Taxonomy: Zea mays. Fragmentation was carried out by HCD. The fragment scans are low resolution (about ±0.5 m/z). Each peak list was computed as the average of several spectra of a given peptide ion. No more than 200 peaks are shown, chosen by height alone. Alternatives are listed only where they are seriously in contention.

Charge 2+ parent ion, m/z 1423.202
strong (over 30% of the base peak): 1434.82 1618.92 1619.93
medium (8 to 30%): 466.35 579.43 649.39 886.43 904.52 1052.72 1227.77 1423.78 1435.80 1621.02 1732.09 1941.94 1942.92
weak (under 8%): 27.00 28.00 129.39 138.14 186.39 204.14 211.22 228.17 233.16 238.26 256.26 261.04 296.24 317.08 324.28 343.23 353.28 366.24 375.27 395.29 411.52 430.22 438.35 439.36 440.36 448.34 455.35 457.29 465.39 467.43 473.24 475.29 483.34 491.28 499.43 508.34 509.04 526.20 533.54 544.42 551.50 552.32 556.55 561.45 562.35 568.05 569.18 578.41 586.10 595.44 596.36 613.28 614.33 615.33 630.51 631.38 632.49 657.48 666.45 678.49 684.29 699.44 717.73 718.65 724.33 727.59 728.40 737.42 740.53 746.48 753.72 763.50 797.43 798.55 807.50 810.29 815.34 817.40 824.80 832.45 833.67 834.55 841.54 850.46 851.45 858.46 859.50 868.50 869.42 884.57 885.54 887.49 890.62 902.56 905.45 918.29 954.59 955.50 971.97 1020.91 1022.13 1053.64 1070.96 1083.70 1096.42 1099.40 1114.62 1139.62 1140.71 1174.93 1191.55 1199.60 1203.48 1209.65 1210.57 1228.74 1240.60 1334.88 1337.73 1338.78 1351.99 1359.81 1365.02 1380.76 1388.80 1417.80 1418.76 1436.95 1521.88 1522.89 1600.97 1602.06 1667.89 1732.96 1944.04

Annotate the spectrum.
499.43 y5; 556.55 y6 +G; 740.53 y8 +PS; 884.57 y10 +SG; 1052.72 y12 +PA; 1139.62 y13 +S; 1337.73 y15 +PT; 1434.82 y16 +P; 1521.88 y17 +S; 1618.92 y18 +P; 1732.09 y19 +I; 491.28 b6; 562.35 b7 +A; 649.39 b8 +S; 746.48 b9 +P; 904.52 b11 +SA; 1114.62 b13 +PL; 1227.77 b14 +I; 1417.80 y16-NH3; 1600.97 y18-H2O; 473.24 b6-H2O; 544.42 b7-H2O; 631.38 b8-H2O; 728.40 b9-H2O; 886.43 b11-H2O; 1209.65 b14-H2O; 204.14 a3; 885.54 y10 isotope; 905.45 b11 isotope; 1053.64 y12 isotope; 1210.57 b14-H2O isotope; 1228.74 b14 isotope; 1338.78 y15 isotope; 1418.76 y16-NH3 isotope; 1435.80 y16 isotope; 1522.89 y17 isotope; 1602.06 y18-H2O isotope; 1619.93 y18 isotope; 1732.96 y19 isotope

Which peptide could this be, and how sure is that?
1) SSGGDSASPSAPLIPSPPTSPASGPSGGPLGR, probability 0.99

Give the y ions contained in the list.
y5, y6, y8, y10, y12, y13, y15, y16, y17, y18 and y19.

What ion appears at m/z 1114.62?
The m/z 1114.62 peak is b13, meaning the first 13 residues (SSGGDSASPSAPL), charge 1+.